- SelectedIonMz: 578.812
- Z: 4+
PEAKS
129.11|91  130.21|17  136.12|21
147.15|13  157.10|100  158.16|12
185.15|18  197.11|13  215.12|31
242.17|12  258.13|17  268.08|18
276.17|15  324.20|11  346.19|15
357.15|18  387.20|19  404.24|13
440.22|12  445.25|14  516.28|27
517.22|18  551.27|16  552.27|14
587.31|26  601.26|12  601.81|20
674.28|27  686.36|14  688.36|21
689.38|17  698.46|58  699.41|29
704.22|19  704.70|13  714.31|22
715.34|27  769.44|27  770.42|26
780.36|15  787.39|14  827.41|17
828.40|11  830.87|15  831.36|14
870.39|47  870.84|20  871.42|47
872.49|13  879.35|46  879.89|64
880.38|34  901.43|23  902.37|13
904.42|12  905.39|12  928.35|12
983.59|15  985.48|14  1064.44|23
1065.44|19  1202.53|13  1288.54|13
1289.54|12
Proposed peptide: AIELKPTSALSHYNLGNVQEK (99%)
Mods: none
Chemical formula: C102H166N28O33
Calculated monoisotopic mass: 2311.2172 Da
Share of listed intensity explained: 44%
Cleavages seen: 14 of 20
Protein's organism: Trichodesmium erythraeum
Order taken from the database: A1-I2, E3-K5, S8-L10, G16-N17
Fragment matches: 129.11 = y1-H2O, 136.12 = imm. Y, 147.15 = y1, 157.10 = a2, 185.15 = b2, 258.13 = y2-H2O, 276.17 = y2, 387.20 = y3-NH3, 404.24 = y3, 601.26 = y10++, 674.28 = y6, 769.44 = y7-H2O, 780.36 = y14++, 787.39 = y7, 830.87 = y15++, 870.39 = y16-H2O++, 879.89 = y16++, 901.43 = y8, 902.37 = y8 isotope, 905.39 = b17++, 1064.44 = y9, 1065.44 = y9 isotope, 1288.54 = y11, 1289.54 = y11 isotope

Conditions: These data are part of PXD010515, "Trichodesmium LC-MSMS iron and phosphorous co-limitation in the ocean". Sampled organism(s): Trichodesmium erythraeum IMS101. The sample: strain: IMS101. Protease for the digest: trypsin. Acquisition instrument: Orbitrap Fusion. The fragment scans are low resolution (about ±0.5 m/z).